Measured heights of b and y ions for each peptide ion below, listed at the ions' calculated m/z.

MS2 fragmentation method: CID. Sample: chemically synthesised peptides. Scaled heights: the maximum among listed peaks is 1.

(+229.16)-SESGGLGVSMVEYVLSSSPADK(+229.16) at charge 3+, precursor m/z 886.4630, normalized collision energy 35
376.276;0.21 y1
446.245;0.03 b2
491.303;0.04 y2
533.277;0.01 b3
562.340;0.02 y3
590.298;0.01 b4
647.320;0.02 b5
648.356;0.03 y10(2+)
659.393;1.00 y4
712.877;0.02 y11(2+)
746.425;0.60 y5
760.404;0.08 b6
762.411;0.01 y12(2+)
817.425;0.03 b7
827.932;0.04 y13(2+)
833.457;0.31 y6
871.448;0.08 y14(2+)
916.494;0.19 b8
920.489;0.17 y7
949.493;0.03 y16(2+)
1003.526;0.04 b9
1006.035;0.02 y17(2+)
1033.573;0.08 y8
1034.545;0.07 y18(2+)
1063.056;0.02 y19(2+)
1132.641;0.03 y9
1134.566;0.06 b10
1233.635;0.06 b11
1362.677;0.06 b12
1525.741;0.01 b13
1624.809;0.02 b14

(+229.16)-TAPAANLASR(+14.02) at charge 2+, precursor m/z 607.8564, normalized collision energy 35
189.135;0.05 y1
276.167;0.01 y2
287.669;0.11 y5(2+)
331.218;0.33 b1
347.204;0.02 y3
358.706;0.06 y7(2+)
402.255;0.42 b2
407.233;0.02 y8(2+)
460.288;0.03 y4
499.308;0.02 b3
570.345;0.18 b4
574.331;0.05 y5
641.382;0.12 b5
645.368;0.05 y6
716.405;0.05 y7
755.425;0.34 b6
813.458;1.00 y8
868.509;0.13 b7
884.495;0.42 y9
939.546;0.18 b8
1026.578;0.18 b9

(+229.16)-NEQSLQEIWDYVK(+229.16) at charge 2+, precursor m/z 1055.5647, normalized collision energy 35
344.213;0.06 b1
376.276;0.31 y1
473.256;0.16 b2
475.344;0.12 y2
601.314;0.17 b3
638.407;1.00 y3
688.346;0.20 b4
753.434;0.25 y4
755.411;0.02 y10(2+)
801.430;0.22 b5
819.440;0.01 y11(2+)
929.489;0.37 b6
939.514;0.53 y5
1058.532;0.24 b7
1171.616;0.51 b8
1181.640;0.20 y7
1309.699;0.15 y8
1357.695;0.15 b9
1422.783;0.11 y9
1472.722;0.81 b10
1509.815;0.18 y10
1635.785;0.12 b11
1637.874;0.09 y11
1734.854;0.20 b12
1766.916;0.05 y12

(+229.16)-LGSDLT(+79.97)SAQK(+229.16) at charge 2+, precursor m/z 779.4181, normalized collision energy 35
343.254;0.09 b1
376.276;0.20 y1
400.276;0.39 b2
478.754;0.01 y6(2+)
487.308;0.07 b3
504.334;0.19 y2
575.371;0.15 y3
579.784;0.02 y8(2+)
602.335;0.64 b4
608.295;0.01 y9(2+)
662.403;1.00 y4
715.419;0.21 b5
843.417;0.03 y5
896.433;0.03 b6
956.502;0.22 y6
983.465;0.02 b7
1054.502;0.03 b8
1071.528;0.02 y7
1158.561;0.03 y8
1182.561;0.12 b9
1215.582;0.07 y9

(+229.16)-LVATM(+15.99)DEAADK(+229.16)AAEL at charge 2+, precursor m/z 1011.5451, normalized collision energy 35
343.254;0.17 b1
442.323;0.27 b2
513.360;0.20 b3
614.407;0.14 b4
760.477;0.83 y5
761.443;0.26 b5
810.439;0.19 b11(2+)
840.422;0.02 y14(2+)
845.958;0.31 b12(2+)
875.504;0.15 y6
876.470;0.32 b6
881.477;0.37 b13(2+)
946.541;1.00 y7
1017.578;0.11 y8
1076.550;0.07 b8
1146.620;0.47 y9
1147.587;0.21 b9
1261.647;0.17 y10
1262.614;0.46 b10
1408.683;0.06 y11
1509.730;0.08 y12
1580.768;0.14 y13
1679.836;0.07 y14

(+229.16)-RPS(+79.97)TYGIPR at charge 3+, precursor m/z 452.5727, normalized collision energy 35
175.119;0.18 y1
193.639;0.10 b1(2+)
242.166;0.06 b2(2+)
272.172;0.19 y2
303.174;0.04 y5(2+)
325.665;0.07 b3(2+)
353.698;0.02 y6(2+)
376.189;0.11 b4(2+)
385.256;0.13 y3
386.271;0.15 b1
437.197;0.53 y7(2+)
442.277;1.00 y4
457.720;0.07 b5(2+)
483.324;0.03 b2
486.231;0.14 b6(2+)
542.773;0.48 b7(2+)
591.299;0.06 b8(2+)
605.341;0.28 y5
650.322;0.04 b3
706.388;0.29 y6
873.387;0.02 y7
970.439;0.02 y8

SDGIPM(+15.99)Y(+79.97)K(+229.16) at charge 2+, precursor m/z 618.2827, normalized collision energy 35
260.088;0.02 b3
373.172;0.04 b4
376.276;0.05 y1
432.200;1.00 y4(2+)
488.742;0.03 y5(2+)
517.253;0.02 y6(2+)
860.290;0.01 b7
863.394;0.22 y4

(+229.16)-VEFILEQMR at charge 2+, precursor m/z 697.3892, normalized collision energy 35
306.159;0.04 y2
329.239;0.42 b1
434.218;0.58 y3
458.281;0.61 b2
468.752;0.03 y7(2+)
563.261;0.19 y4
605.350;0.58 b3
676.345;0.36 y5
718.434;1.00 b4
789.429;0.31 y6
831.518;0.82 b5
936.497;0.83 y7
960.560;0.90 b6
1065.540;0.91 y8
1088.619;0.44 b7
1219.659;0.20 b8

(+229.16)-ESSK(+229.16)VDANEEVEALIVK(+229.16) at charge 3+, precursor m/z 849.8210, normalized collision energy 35
359.213;0.03 b1
376.276;0.22 y1
446.245;0.04 b2
475.344;0.40 y2
495.305;0.04 b5(2+)
533.277;0.01 b3
552.819;0.94 b6(2+)
588.428;0.43 y3
645.359;0.07 b8(2+)
701.512;0.26 y4
709.880;0.23 b9(2+)
772.549;0.21 y5
774.401;0.38 b10(2+)
823.935;0.24 b11(2+)
888.457;0.39 b12(2+)
890.535;0.02 b4
901.592;0.23 y6
923.975;0.61 b13(2+)
980.517;1.00 b14(2+)
989.603;0.01 b5
1000.660;0.12 y7
1037.059;0.58 b15(2+)
1051.609;0.02 y15(2+)
1086.594;0.22 b16(2+)
1095.125;0.07 y16(2+)
1104.630;0.06 b6
1129.703;0.06 y8
1175.667;0.01 b7
1258.746;0.02 y9
1289.710;0.01 b8
1372.788;0.02 y10
1443.826;0.17 y11

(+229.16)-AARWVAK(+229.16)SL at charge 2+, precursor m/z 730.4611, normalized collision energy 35
301.207;0.06 b1
372.244;0.05 b2
373.752;0.01 y5(2+)
442.769;0.02 b6(2+)
528.346;0.19 b3
544.843;0.05 y7(2+)
576.392;0.13 y3
580.361;0.06 y8(2+)
621.398;0.57 b7(2+)
647.429;0.24 y4
664.914;1.00 b8(2+)
714.425;0.09 b4
746.497;0.12 y5
813.493;0.10 b5
884.530;0.14 b6
932.577;0.34 y6
1088.678;0.03 y7
1159.715;0.05 y8

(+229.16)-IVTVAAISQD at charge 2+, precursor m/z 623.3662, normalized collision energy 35
262.103;0.19 y2
343.254;0.04 b1
349.135;0.91 y3
442.323;0.07 b2
462.219;0.23 y4
533.257;0.13 y5
543.370;0.06 b3
604.294;0.20 y6
642.439;0.19 b4
703.362;0.03 y7
713.476;0.20 b5
784.513;0.58 b6
804.410;0.04 y8
897.597;1.00 b7
984.629;0.12 b8

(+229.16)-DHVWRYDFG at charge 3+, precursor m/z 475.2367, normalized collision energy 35
223.108;0.13 y2
241.632;0.19 b2(2+)
291.166;0.15 b3(2+)
345.197;0.26 b1
384.206;0.09 b4(2+)
422.193;0.04 y6(2+)
462.256;0.17 b5(2+)
482.256;0.98 b2
501.198;0.02 y4
540.257;0.06 y8(2+)
543.788;0.06 b6(2+)
581.324;0.13 b3
601.301;1.00 b7(2+)
657.299;0.23 y5
674.835;0.55 b8(2+)
843.378;0.68 y6
942.447;0.06 y7

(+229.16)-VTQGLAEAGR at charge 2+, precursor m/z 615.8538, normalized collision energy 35
175.119;0.03 y1
232.140;0.02 y2
303.178;0.64 y3
308.674;0.03 y6(2+)
329.239;0.42 b1
430.286;0.16 b2
432.220;0.05 y4
503.257;0.12 y5
558.345;0.28 b3
673.363;0.33 y7
728.450;0.47 b5
799.488;0.42 b6
801.421;0.20 y8
902.469;1.00 y9
928.530;0.84 b7
999.567;0.18 b8
1056.589;0.20 b9